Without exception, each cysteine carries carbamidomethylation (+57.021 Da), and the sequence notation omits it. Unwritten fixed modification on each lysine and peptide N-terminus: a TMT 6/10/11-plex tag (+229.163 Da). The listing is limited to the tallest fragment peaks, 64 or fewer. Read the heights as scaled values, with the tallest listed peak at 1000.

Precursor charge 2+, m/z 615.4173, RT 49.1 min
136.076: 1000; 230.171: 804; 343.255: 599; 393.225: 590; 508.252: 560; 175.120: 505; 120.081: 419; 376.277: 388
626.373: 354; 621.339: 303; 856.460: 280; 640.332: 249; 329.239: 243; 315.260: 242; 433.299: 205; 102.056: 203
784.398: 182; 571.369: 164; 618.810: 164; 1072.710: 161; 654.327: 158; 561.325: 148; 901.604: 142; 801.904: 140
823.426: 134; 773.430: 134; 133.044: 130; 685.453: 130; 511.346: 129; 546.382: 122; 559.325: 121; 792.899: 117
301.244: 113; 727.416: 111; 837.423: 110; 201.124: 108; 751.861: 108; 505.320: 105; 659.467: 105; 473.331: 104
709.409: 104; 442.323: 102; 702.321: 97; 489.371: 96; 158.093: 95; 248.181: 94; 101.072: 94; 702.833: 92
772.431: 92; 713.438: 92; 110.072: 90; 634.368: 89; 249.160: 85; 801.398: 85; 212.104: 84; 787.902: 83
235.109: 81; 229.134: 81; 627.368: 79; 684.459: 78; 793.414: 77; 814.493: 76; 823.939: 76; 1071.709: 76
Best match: VLELLGK (prob. 0.90)
Modified residues: only the fixed ones
Share of listed intensity explained: 20%
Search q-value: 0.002
Protein match: Phenylalanine--tRNA ligase, mitochondrial (Fars2, Q6AYQ3)
Residues: 50-56
Precursor neutral mass: 1228.820 Da
Interpreted peaks: Imm-E 102.056; whole tag 230.171; a1+ 301.244; b1+ 329.239; y1+ 376.277; y2+ 433.299; b2+ 442.323; y3+ 546.382; b3+ 571.369; y4+ 659.467

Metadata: Biological source: Rattus norvegicus. Sample details: material: adenohypophysis; multiplexed conditions: negative control and GnRH (gonadorelin) treated. enzyme=trypsin. Instrument: Q Exactive HF, HCD.